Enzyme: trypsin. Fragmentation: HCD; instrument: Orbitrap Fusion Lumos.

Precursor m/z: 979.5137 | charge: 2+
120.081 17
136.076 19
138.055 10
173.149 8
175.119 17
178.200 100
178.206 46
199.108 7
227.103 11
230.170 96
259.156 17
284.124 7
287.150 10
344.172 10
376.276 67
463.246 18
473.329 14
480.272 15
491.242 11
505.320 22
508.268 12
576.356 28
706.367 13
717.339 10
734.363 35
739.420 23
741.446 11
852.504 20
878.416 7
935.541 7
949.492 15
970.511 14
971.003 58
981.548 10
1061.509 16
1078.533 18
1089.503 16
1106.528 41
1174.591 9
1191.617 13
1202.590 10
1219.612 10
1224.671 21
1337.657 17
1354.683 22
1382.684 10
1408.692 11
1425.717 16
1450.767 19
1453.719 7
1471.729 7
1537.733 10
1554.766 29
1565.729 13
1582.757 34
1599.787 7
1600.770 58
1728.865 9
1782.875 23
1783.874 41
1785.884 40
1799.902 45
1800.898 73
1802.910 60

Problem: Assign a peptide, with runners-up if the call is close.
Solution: RFGFPEGSVELYAEK[TMT6plex] - 0.99

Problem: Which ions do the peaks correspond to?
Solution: 120.081 -> Imm-F | 136.076 -> Imm-Y | 230.170 -> whole tag | 284.124 -> int(PEG) | 287.150 -> b2-NH3 | 344.172 -> b3-NH3 | 376.276 -> y1 | 480.272 -> a4 | 491.242 -> b4-NH3 | 505.320 -> y2 | 508.268 -> b4 | 576.356 -> y3 | 706.367 -> a6 | 717.339 -> b6-NH3 | 734.363 -> b6 | 739.420 -> y4 | 852.504 -> y5 | 878.416 -> b8 | 970.511 -> precursor-H2O++ | 971.003 -> precursor-NH3++ | 981.548 -> y6 | 1078.533 -> a10 | 1089.503 -> b10-NH3 | 1106.528 -> b10 | 1191.617 -> a11 | 1202.590 -> b11-NH3 | 1219.612 -> b11 | 1224.671 -> y9 | 1354.683 -> a12 | 1382.684 -> b12 | 1425.717 -> a13 | 1450.767 -> y11 | 1453.719 -> b13 | 1554.766 -> a14 | 1565.729 -> b14-NH3 | 1582.757 -> b14

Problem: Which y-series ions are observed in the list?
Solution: y1, y2, y3, y4, y5, y6, y9 and y11.

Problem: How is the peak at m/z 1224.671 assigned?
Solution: The ion observed at m/z 1224.671 is y9. It represents the last 9 residues (GSVELYAEK), charge 1+.

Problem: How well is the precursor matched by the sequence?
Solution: A theoretical m/z of 979.5147 puts the error at -1.0 ppm.